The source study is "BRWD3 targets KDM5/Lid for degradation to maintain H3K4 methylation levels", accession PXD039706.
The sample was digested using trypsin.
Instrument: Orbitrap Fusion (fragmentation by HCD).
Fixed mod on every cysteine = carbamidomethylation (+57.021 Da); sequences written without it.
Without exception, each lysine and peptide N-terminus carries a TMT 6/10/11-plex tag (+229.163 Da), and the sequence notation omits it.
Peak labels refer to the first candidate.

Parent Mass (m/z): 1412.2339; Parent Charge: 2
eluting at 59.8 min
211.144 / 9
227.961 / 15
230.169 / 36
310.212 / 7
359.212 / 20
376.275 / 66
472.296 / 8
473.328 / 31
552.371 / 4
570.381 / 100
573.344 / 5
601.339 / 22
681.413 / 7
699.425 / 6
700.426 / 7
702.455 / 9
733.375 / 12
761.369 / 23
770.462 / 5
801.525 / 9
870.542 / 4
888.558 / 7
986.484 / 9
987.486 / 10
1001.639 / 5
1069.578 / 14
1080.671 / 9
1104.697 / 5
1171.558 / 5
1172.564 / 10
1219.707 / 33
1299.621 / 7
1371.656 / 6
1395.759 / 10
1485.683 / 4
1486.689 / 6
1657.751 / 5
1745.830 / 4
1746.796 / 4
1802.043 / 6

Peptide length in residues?
22 amino acid residues.

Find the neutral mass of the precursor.
Applying (m/z − 1.00728) × 2 yields 2822.453 Da.

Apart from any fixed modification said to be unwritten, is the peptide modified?
No, nothing to report.

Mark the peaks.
[(376.275, "y1"), (473.328, "y2"), (570.381, "y3"), (699.425, "y4"), (770.462, "y5"), (359.212, "b1"), (472.296, "b2"), (601.339, "b3"), (761.369, "b4"), (986.484, "b6"), (1171.558, "b8"), (1299.621, "b9"), (1485.683, "b11"), (552.371, "y3-18"), (681.413, "y4-18"), (573.344, "a3"), (733.375, "a4"), (211.144, "internal PL"), (310.212, "internal PLV"), (230.169, "whole tag"), (987.486, "b6 13C"), (1486.689, "b11 13C")]

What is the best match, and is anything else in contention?
1) ELECPQGQQADTSAPLVAEPPK (prob. 99%)

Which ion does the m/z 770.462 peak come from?
m/z 770.462 corresponds to y5, i.e. the last 5 residues (AEPPK), charge 1+.

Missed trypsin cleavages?
None.